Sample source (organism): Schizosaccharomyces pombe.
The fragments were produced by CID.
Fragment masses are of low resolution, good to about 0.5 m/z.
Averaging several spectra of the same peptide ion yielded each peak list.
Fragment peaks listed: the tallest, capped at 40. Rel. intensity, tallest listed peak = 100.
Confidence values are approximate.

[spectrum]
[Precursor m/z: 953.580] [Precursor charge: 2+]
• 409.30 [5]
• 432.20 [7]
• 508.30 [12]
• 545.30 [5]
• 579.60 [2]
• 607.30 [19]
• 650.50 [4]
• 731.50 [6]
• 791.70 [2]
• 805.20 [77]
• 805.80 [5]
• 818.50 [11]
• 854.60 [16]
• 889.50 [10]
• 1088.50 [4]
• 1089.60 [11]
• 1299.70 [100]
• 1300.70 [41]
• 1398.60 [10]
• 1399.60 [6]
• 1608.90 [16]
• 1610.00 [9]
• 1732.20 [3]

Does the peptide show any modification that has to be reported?
Nope.

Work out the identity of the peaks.
y4 (432.20) | y5 +I (545.30) | y6 +W (731.50) | y7 +S (818.50) | y8 +A (889.50) | y10 +SI (1089.60) | y12 +PL (1299.70) | y12^2 (650.50) | y13 +V (1398.60) | y15 +PL (1608.90) | y15^2 (805.20) | y16^2 +V (854.60) | b5 (508.30) | b6 +V (607.30) | b11 (1088.50) | b17 (1732.20) | y12 isotope (1300.70) | y13 isotope (1399.60) | y15 isotope (1610.00)

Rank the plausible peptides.
VVVPLVPLSIASWIGLSR
Est. probability: 0.99

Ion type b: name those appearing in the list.
b5, b6, b11 and b17.

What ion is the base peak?
m/z 1299.70 is y12: the last 12 residues (PLSIASWIGLSR), charge 1+.

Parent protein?
Probable diacylglycerol pyrophosphate phosphatase 1 (dpp1, Q9UUA6), residues 193 to 210.